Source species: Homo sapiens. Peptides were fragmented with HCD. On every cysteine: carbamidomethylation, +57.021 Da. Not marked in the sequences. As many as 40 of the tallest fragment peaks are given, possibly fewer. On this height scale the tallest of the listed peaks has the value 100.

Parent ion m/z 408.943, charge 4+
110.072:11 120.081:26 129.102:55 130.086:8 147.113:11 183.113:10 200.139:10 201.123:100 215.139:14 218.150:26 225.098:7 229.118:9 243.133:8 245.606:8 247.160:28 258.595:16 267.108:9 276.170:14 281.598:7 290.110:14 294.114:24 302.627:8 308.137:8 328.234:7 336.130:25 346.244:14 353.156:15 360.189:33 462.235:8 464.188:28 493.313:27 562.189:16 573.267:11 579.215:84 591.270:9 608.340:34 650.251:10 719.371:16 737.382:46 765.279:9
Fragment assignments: y(1) at 147.113 | y(2) at 218.150 | y(3) at 346.244 | y(4) at 493.313 | y(4)^2+ at 247.160 | y(5) at 608.340 | y(6) at 737.382 | y(1)-H2O at 129.102 | y(1)-NH3 at 130.086 | y(2)-H2O at 200.139 | y(2)-NH3 at 201.123 | y(3)-H2O at 328.234 | y(6)-H2O at 719.371 | y(6)-H2O^2+ at 360.189 | b(3)-H2O at 336.130 | b(4)-H2O at 464.188 | b(5)-H2O at 579.215 | b(5)-H2O^2+ at 290.110 | b(6)-H2O at 650.251 | b(7)-H2O at 765.279 | internal IE-CO at 215.139 | internal SH at 225.098 | internal DI at 229.118 | internal IE at 243.133 | internal FK at 276.170 | internal SHQ at 353.156 | internal DFKA at 462.235 | imm. H at 110.072 | imm. F at 120.081
First choice: ESHQDADIEDFKAK
Match confidence: 0.90
Intensity explained: 85%; Backbone bonds with an ion: 6 of 13; Organism: Homo sapiens; Stretches of unproven order: E1-I8